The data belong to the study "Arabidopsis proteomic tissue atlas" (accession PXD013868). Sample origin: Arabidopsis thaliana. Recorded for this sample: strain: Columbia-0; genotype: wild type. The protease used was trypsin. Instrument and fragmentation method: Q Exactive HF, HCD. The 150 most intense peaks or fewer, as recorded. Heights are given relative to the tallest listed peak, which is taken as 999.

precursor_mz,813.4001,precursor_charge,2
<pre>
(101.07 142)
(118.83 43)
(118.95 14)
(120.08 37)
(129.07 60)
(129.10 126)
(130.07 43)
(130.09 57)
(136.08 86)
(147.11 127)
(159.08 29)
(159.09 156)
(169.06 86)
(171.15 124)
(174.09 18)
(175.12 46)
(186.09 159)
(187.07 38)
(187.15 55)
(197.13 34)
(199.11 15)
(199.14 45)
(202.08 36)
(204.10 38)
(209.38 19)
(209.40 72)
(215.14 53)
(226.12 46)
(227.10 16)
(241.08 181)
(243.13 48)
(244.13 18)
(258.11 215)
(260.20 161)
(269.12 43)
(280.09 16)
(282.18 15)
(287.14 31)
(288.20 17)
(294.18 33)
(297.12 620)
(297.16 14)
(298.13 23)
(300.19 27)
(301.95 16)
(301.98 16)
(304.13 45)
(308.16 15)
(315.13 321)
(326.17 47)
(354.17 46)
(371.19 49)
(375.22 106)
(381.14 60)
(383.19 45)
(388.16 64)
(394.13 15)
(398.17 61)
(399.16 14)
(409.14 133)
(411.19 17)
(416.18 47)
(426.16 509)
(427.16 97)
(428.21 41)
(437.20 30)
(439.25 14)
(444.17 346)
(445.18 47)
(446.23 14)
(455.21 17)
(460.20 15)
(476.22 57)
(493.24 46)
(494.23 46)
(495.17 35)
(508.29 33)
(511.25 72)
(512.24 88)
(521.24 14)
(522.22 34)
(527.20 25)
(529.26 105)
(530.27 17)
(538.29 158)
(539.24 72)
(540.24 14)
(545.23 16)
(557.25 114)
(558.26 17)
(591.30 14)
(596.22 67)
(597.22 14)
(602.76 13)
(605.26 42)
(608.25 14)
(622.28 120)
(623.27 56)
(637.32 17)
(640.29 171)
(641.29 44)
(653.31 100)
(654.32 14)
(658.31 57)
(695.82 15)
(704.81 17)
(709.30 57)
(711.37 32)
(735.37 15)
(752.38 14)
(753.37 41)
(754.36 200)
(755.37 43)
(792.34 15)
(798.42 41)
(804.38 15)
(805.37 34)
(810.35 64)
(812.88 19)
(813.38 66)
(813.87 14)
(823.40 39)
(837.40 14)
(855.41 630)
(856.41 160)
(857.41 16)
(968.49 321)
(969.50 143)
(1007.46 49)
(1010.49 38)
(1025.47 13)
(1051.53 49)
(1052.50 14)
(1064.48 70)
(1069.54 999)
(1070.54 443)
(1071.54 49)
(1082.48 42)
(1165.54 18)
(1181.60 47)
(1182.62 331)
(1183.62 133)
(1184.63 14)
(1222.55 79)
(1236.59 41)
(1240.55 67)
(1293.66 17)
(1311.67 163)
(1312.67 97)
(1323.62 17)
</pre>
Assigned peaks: 101.07 -> immonium Q | 129.10 -> y1-H2O | 130.09 -> y1-NH3 | 136.08 -> immonium Y | 147.11 -> y1 | 159.08 -> a2 | 169.06 -> b2-H2O | 186.09 -> internal GQ | 187.07 -> b2 | 187.15 -> internal IT-CO | 197.13 -> internal IT-H2O | 215.14 -> internal IT | 243.13 -> internal EI | 258.11 -> internal QE | 260.20 -> y2 | 287.14 -> a3 | 297.12 -> b3-H2O | 315.13 -> b3 | 371.19 -> internal QEI | 375.22 -> y3 | 394.13 -> internal DYD | 416.18 -> a4 | 426.16 -> b4-H2O | 427.16 -> b4-H2O isotope | 428.21 -> internal GQEI | 444.17 -> b4 | 445.18 -> b4 isotope | 529.26 -> a5 | 530.27 -> a5 isotope | 538.29 -> y4 | 557.25 -> b5 | 558.26 -> b5 isotope | 640.29 -> b6-H2O | 641.29 -> b6-H2O isotope | 653.31 -> y5 | 654.32 -> y5 isotope | 658.31 -> b6 | 711.37 -> y12-H2O++ | 753.37 -> b7-H2O | 754.36 -> y6 | 755.37 -> y6 isotope | 837.40 -> y7-H2O | 855.41 -> y7 | 856.41 -> y7 isotope | 857.41 -> y7 2nd isotope | 968.49 -> y8 | 969.50 -> y8 isotope | 1051.53 -> y9-H2O | 1069.54 -> y9 | 1070.54 -> y9 isotope | 1071.54 -> y9 2nd isotope | 1182.62 -> y10 | 1183.62 -> y10 isotope | 1184.63 -> y10 2nd isotope | 1293.66 -> y11-H2O | 1311.67 -> y11 | 1312.67 -> y11 isotope
Possible sequences:
1. EGQEITITTDYDIK 99%
Modifications: none
Calculated mass: 1624.7832 Da
Backbone bonds with an ion: 12 of 13
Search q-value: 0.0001
Precursor neutral mass: 1624.786 Da
Residues the ladder does not order: E1-G2